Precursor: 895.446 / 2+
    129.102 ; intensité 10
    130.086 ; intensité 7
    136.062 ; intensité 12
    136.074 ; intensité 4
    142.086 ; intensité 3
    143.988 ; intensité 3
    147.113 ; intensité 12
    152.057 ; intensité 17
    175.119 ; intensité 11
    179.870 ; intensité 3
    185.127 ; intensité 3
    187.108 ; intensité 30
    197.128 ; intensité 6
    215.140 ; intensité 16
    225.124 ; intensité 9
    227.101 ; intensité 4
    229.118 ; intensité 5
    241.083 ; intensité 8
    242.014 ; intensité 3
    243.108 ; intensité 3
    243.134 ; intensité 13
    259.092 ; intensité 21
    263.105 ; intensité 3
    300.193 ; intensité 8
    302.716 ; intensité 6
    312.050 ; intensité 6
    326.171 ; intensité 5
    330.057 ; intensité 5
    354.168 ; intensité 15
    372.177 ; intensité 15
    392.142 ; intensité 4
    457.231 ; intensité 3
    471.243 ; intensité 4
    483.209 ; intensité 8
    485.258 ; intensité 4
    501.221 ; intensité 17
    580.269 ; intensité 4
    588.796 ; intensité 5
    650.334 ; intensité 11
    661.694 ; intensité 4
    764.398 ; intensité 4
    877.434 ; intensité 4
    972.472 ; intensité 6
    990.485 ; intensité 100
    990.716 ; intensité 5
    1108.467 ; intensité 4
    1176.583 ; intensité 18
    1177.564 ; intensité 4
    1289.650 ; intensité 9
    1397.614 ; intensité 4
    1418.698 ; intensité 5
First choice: EIEELK[Carboxymethyl]PEIASSGSSR
Chance of being right: 0.75
Observed mass: 1788.877 Da
Identified fragments: 175.119 y1+, 185.127 internal-IA, 215.140 a2+, 225.124 b2-H2O+, 227.101 internal-PE, 241.083 internal-EE-H2O, 243.134 b2+, 259.092 internal-EE, 300.193 internal-LK[Carboxymethyl], 354.168 b3-H2O+, 372.177 b3+, 483.209 b4-H2O+, 485.258 internal-IEEL, 501.221 b4+, 580.269 y6+, 588.796 y11++, 764.398 y8+, 972.472 y10-H2O+, 990.485 y10+, 1176.583 y11+, 1418.698 y13+

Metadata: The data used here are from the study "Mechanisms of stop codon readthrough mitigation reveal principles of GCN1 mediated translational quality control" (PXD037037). Species listed for the study: Caenorhabditis elegans and Homo sapiens. The peptides come from proteins digested with trypsin. The instrument was Q Exactive HF, and the fragmentation method was HCD.